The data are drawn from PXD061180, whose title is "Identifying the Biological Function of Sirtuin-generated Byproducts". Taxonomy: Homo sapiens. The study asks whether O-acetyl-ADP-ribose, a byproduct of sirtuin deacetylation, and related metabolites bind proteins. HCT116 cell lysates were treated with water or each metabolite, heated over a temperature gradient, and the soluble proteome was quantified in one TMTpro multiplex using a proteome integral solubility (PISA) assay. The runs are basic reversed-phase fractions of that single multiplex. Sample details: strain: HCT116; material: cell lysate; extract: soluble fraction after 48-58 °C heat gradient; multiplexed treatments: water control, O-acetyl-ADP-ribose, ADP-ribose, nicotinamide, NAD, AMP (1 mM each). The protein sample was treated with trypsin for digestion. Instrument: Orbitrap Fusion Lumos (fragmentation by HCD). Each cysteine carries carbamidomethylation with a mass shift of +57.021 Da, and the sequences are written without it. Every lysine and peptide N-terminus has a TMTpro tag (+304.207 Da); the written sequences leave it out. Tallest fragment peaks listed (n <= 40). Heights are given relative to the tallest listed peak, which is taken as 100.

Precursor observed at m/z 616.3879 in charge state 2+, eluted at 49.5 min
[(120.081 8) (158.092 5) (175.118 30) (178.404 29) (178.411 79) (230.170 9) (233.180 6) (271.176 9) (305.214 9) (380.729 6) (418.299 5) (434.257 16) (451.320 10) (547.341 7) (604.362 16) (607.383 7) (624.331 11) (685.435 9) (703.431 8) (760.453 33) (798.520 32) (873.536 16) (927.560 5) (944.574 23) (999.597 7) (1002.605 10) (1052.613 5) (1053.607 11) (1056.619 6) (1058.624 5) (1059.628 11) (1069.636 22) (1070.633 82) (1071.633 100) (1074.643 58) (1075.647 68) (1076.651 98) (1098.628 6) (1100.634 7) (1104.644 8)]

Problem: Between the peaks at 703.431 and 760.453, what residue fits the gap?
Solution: The separation is 57.022, consistent with glycine (G) at residue mass 57.021.

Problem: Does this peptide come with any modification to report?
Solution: None.

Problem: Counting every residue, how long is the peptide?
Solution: 9 residues in total.

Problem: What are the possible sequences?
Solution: ELGVGIALR (99%)

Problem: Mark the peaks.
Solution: 158.092 y1-NH3; 175.118 y1; 271.176 y2-NH3; 305.214 tag ion; 434.257 b1; 547.341 b2; 604.362 b3; 607.383 prec-H2O(2+); 685.435 y7; 703.431 b4; 760.453 b5; 798.520 y8; 873.536 b6; 944.574 b7

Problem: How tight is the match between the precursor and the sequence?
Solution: Referenced to the computed m/z of 616.3883, the error is -0.7 ppm.

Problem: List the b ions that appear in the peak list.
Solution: b1, b2, b3, b4, b5, b6 and b7.